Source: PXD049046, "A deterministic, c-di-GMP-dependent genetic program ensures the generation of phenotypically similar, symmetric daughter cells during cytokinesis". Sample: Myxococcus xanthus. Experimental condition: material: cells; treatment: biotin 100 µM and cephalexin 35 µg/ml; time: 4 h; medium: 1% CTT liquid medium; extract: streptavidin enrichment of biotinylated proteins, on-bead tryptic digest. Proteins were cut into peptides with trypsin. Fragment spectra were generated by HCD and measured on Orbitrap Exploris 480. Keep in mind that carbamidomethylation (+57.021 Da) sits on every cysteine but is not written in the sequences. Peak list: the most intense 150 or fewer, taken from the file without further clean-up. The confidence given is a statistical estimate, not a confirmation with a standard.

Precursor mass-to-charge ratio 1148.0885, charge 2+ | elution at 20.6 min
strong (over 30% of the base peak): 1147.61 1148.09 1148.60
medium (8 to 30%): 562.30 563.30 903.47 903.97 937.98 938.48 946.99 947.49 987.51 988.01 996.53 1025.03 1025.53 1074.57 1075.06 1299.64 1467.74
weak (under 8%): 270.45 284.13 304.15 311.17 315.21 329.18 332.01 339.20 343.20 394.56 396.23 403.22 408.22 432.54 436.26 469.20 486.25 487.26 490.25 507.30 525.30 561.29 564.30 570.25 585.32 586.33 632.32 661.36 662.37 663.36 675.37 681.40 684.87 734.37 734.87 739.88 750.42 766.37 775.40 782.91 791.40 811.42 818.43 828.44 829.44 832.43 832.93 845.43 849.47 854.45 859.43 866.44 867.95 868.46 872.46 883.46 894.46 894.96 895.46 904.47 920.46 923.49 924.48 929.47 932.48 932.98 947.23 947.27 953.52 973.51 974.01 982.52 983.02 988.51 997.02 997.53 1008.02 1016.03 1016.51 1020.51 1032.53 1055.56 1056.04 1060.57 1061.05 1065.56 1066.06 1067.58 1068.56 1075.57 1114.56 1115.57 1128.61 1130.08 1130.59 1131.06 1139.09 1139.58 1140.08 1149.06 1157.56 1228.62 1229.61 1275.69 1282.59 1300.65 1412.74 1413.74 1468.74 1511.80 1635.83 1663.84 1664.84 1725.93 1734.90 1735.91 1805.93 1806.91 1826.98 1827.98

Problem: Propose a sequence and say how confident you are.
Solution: GQGPETTIVHHAAPAPVAASVGVE (prob. 99%)

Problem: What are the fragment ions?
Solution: 304.15 [y3], 403.22 [y4], 490.25 [y5], 561.29 [y6], 632.32 [y7], 828.44 [y9], 996.53 [y11], 1067.58 [y12], 1275.69 [y14], 1412.74 [y15], 1511.80 [y16], 1725.93 [y18], 1826.98 [y19], 1055.56 [y22 2+], 469.20 [b5], 570.25 [b6], 883.46 [b9], 1020.51 [b10], 1157.56 [b11], 1228.62 [b12], 1299.64 [b13], 1467.74 [b15], 734.37 [b15 2+], 782.91 [b16 2+], 1663.84 [b17], 832.43 [b17 2+], 1734.90 [b18], 867.95 [b18 2+], 1805.93 [b19], 903.47 [b19 2+], 946.99 [b20 2+], 1025.03 [b22 2+], 1074.57 [b23 2+], 766.37 [b8-H2O], 866.44 [b9-NH3], 1282.59 [b13-NH3], 859.43 [b18-NH3 2+], 894.46 [b19-H2O 2+], 894.96 [b19-NH3 2+], 937.98 [b20-H2O 2+], 987.51 [b21-H2O 2+], 1016.03 [b22-H2O 2+], 1016.51 [b22-NH3 2+], 1065.56 [b23-H2O 2+], 1066.06 [b23-NH3 2+], 1139.09 [precursor-H2O 2+], 1148.09 [precursor 2+], 284.13 [int. GPE], 311.17 [int. AAPA], 329.18 [int. VAAS], 339.20 [int. APVA], 436.26 [int. PAPVA], 507.30 [int. PAPVAA], 525.30 [int. PVAASV], 734.87 [b15 2+ 13C], 829.44 [y9 13C], 832.93 [b17 2+ 13C], 868.46 [b18 2+ 13C], 895.46 [b19-NH3 2+ 13C], 903.97 [b19 2+ 13C], 904.47 [b19 2+ 13C2], 938.48 [b20-H2O 2+ 13C], 947.49 [b20 2+ 13C], 988.01 [b21-H2O 2+ 13C], 988.51 [b21-H2O 2+ 13C2], 997.53 [y11 13C], 1025.53 [b22 2+ 13C], 1139.58 [precursor-H2O 2+ 13C], 1148.60 [precursor 2+ 13C], 1300.65 [b13 13C], 1413.74 [y15 13C], 1468.74 [b15 13C], 1664.84 [b17 13C], 1735.91 [b18 13C], 1827.98 [y19 13C]

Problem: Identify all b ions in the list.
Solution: b5, b6, b9, b10, b11, b12, b13, b15, b16, b17, b18, b19, b20, b22 and b23.

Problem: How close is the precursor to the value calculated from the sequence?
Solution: That is an error of -1.3 ppm, since the calculated m/z is 1148.0900.